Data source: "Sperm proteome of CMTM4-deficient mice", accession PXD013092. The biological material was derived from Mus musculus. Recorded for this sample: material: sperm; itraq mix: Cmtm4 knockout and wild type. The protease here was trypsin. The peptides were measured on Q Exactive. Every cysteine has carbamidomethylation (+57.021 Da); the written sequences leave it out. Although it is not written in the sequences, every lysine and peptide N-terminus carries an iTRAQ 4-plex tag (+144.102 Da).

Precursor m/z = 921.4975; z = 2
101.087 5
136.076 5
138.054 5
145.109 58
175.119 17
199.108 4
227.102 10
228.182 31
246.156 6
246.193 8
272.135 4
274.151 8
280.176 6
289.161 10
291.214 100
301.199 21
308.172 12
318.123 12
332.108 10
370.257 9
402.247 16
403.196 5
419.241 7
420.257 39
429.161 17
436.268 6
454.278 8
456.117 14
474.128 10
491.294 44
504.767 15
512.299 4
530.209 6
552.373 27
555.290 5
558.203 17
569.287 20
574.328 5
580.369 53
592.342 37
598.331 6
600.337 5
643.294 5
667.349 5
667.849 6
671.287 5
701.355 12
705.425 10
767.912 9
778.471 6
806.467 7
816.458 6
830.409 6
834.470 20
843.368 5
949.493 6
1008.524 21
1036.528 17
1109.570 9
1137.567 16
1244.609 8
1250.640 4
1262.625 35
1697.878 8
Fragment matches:
y1: 291.21
y2: 420.26
y3: 491.29
y4: 592.34
y5: 705.43
y6: 834.47
y7: 949.49
y8: 1036.53
y10: 1262.63
y11 2+: 767.91
b1: 308.17
b2: 580.37
b4: 806.47
b6: 1008.52
b6 2+: 504.77
b7: 1137.57
b7 2+: 569.29
b8: 1250.64
y2-H2O: 402.25
y4-H2O: 574.33
y6-H2O: 816.46
y10-H2O: 1244.61
b9-H2O 2+: 667.35
a1: 280.18
a2: 552.37
a4: 778.47
a7: 1109.57
int. PE-CO: 199.11
int. PE: 227.10
int. ESD: 332.11
int. KP: 370.26
int. PESD: 429.16
int. PESDE: 558.20
int. PESDEL: 671.29
Y immonium: 136.08
intact tag: 145.11
b9-H2O 2+ iso1: 667.85
Sequences that fit:
#1 YKPESDELTAEK [0.99]
Calculated monoisotopic mass: 1840.9784 Da
Precursor error: +1.1 ppm
Explained intensity: 74%
Cleavages seen: 10 of 11
From protein: Protein disulfide-isomerase (P4hb, P09103)
Residues: 329-340
Residues whose order the peaks leave open: P3-E4